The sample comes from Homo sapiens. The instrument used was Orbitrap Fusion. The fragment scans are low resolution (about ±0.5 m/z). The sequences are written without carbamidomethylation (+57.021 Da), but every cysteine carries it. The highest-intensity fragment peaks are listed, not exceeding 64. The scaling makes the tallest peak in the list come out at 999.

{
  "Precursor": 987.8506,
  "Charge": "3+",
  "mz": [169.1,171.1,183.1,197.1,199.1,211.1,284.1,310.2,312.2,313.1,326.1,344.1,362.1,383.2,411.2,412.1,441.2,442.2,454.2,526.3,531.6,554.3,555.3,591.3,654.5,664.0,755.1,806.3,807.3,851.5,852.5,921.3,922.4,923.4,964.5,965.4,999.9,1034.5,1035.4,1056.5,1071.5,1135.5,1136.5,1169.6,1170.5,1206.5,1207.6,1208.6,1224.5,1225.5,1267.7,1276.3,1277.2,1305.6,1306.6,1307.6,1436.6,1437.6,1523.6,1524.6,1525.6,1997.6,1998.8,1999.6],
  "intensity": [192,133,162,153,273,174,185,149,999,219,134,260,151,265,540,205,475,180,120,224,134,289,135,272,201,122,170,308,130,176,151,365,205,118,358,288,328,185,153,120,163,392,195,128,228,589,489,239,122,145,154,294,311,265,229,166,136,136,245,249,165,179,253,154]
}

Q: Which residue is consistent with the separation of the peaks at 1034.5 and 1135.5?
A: With a residue mass of 101.0, threonine (T) matches the gap of 101.0.

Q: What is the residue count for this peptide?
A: The peptide has 27 residues.

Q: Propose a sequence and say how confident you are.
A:
1. TPIVPVEDLPYTLSMVATIDSQHGIEK[+8.0142]	very high

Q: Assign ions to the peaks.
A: a2 (171.1) | b2 (199.1) | y2 (284.1) | b3 (312.2) | a4 (383.2) | b4 (411.2) | b4+i (412.1) | y4 (454.2) | y5 (591.3) | y7 (806.3) | y7+i (807.3) | b8 (851.5) | y8 (921.3) | y8+i (922.4) | b9 or b18^2 (964.5) | y18^2 (999.9) | y9 (1034.5) | y9+i (1035.4) | y19^2 (1056.5) | y10 (1135.5) | y10+i (1136.5) | y11 (1206.5) | y11+i (1207.6) | b11 (1224.5) | y23^2 (1276.3) | y12 (1305.6) | y12+i (1306.6) | y13 (1436.6) | y13+i (1437.6) | y14 (1523.6) | y14+i (1524.6)

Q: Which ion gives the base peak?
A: m/z 312.2, ion b3, the first 3 residues (TPI), charge 1+.

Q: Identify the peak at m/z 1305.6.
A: The peak at m/z 1305.6 is y12: the last 12 residues (VATIDSQHGIEK), charge 1+.

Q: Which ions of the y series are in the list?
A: y2, y4, y5, y7, y8, y9, y10, y11, y12, y13, y14, y18, y19 and y23.

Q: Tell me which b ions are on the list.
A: b2, b3, b4, b8 and b11.